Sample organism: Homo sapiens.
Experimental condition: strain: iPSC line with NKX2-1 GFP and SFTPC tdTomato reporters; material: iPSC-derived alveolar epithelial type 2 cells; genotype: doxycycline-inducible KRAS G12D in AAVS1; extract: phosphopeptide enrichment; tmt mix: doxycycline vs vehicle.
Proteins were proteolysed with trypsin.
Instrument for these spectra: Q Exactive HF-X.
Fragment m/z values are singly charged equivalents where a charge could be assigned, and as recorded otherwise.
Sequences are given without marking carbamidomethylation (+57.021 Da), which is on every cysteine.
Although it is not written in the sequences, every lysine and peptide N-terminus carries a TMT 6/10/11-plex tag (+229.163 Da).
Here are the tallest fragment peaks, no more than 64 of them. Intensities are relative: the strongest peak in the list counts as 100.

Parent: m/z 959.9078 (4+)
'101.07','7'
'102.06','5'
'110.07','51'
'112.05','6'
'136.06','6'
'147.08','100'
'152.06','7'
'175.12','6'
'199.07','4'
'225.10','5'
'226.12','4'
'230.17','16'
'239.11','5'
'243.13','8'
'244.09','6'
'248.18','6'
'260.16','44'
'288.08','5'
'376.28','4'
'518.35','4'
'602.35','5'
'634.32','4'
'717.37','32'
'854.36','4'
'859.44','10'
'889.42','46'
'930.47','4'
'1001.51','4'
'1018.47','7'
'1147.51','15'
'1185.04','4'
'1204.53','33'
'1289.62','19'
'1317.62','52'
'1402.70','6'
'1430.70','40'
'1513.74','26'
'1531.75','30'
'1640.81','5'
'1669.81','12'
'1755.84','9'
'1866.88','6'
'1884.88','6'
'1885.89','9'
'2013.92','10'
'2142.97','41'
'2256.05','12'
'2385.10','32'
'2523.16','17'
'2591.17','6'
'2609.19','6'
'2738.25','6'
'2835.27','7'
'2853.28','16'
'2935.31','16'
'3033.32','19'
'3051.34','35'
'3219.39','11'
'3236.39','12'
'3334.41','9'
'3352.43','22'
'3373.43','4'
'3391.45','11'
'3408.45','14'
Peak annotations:
y1: 147.08
y2: 260.16
b3: 602.35
b4: 717.37
b6: 889.42
b7: 1018.47
b8: 1147.51
b9: 1204.53
b10: 1317.62
b11: 1430.70
b12: 1531.75
b14: 1755.84
b15: 1884.88
b16: 2013.92
b17: 2142.97
b18: 2256.05
b19: 2385.10
b21: 2609.19
y2-17: 243.13
b12-18: 1513.74
b15-18: 1866.88
b21-18: 2591.17
b23-17: 2835.27
b24-98: 2935.31
b27-98: 3236.39
b29-98: 3408.45
a10: 1289.62
a11: 1402.70
int. HS: 225.10
int. TH: 239.11
int. QD: 244.09
int. DDG: 288.08
immonium Q: 101.07
immonium E: 102.06
immonium H: 110.07
cleaved tag: 230.17
b15 13C: 1885.89
Leading candidate: TRDDGDEEGLLTHSEEELEHSQDT(+79.97)DADDGALQ
Certainty: tentative, 50%
Other contenders: TRDDGDEEGLLTHSEEELEHS(+79.97)QDTDADDGALQ (tentative, 45%)
Protein match: RNA-binding protein Raly (RALY, Q9UKM9); Residues: 275-306; Precursor neutral mass: 3835.602 Da